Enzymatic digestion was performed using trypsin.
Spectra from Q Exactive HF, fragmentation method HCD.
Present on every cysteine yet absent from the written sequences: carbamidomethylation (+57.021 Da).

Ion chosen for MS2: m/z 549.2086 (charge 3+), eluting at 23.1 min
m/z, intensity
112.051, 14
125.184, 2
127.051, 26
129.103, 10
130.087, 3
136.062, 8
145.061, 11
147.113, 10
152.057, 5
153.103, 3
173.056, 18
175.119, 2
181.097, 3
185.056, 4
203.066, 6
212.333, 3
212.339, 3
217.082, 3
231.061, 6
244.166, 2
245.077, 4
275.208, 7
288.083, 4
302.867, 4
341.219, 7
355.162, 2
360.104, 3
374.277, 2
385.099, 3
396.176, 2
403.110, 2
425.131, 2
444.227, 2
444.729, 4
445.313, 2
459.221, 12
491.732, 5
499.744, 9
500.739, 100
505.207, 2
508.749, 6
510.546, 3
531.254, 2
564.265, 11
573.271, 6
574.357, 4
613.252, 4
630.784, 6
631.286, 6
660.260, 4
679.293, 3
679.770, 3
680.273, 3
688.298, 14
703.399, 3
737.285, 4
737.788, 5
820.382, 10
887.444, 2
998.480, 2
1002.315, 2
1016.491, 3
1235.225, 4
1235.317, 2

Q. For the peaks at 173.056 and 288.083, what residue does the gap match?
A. Gap 115.027: aspartate (D), residue mass 115.027.

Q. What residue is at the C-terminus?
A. Lysine, i.e. K.

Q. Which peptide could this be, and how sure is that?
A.
#1 GDDDEES(+79.97)DEEAVKK, probability 99%

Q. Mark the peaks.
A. 173.06 = b2+; 688.30 = y12-H3PO4++; 145.06 = a2+; 129.10 = y1-H2O+; 147.11 = y1+; 275.21 = y2+; 631.29 = y11-H3PO4++ M+1; 508.75 = y9-H3PO4++; 630.78 = y11-H3PO4++; 573.27 = y10-H3PO4++; 737.79 = y12++ M+1; 288.08 = b3+; 574.36 = y5+; 737.29 = y12++; 613.25 = y10-H2O++; 360.10 = internal DDE; 130.09 = y1-NH3+; 680.27 = y11++ M+1; 703.40 = y6+; 679.77 = y11++; 385.10 = b4-H2O+; 1016.49 = y9-H3PO4+; 445.31 = y4+; 444.23 = y8-H3PO4++; 887.44 = y8-H3PO4+; 403.11 = b4+; 374.28 = y3+